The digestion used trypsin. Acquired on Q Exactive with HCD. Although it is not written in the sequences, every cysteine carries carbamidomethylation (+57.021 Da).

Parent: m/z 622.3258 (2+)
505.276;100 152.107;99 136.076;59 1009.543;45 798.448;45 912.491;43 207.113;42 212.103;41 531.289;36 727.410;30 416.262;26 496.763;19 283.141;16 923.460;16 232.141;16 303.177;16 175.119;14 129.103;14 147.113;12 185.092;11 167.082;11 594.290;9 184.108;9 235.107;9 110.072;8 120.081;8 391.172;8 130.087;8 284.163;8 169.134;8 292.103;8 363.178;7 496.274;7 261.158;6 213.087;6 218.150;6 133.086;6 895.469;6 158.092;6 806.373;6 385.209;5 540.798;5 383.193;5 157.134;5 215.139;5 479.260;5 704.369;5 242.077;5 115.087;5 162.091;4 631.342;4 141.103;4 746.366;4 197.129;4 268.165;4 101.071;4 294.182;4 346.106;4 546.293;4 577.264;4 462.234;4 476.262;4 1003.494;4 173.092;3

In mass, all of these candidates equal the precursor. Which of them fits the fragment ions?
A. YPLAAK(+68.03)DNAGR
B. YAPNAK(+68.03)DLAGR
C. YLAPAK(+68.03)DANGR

Selected: B, YAPNAK(+68.03)DLAGR. b and y ions with a match: 4 for A, 12 for B and 3 for C.

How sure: 0.99
Explained peaks:
y(9) 2+	505.28
Y immonium	136.08
y(9)	1009.54
y(7)	798.45
y(8)	912.49
a(2)	207.11
internal-PN	212.10
y(5)	531.29
y(6)	727.41
y(4)	416.26
y(9)-NH3 2+	496.76
internal-APN	283.14
b(8)-H2O	923.46
y(2)	232.14
y(3)	303.18
y(1)	175.12
internal-PNAK(+68.03)D	594.29
internal-PN-CO	184.11
b(2)	235.11
y(9)-H2O 2+	496.27
y(8)-NH3	895.47
y(1)-NH3	158.09
y(10) 2+	540.80
internal-AK(+68.03)D	383.19
internal-PNAK(+68.03)	479.26
internal-AK(+68.03)	268.17
b(8)-H2O 2+	462.23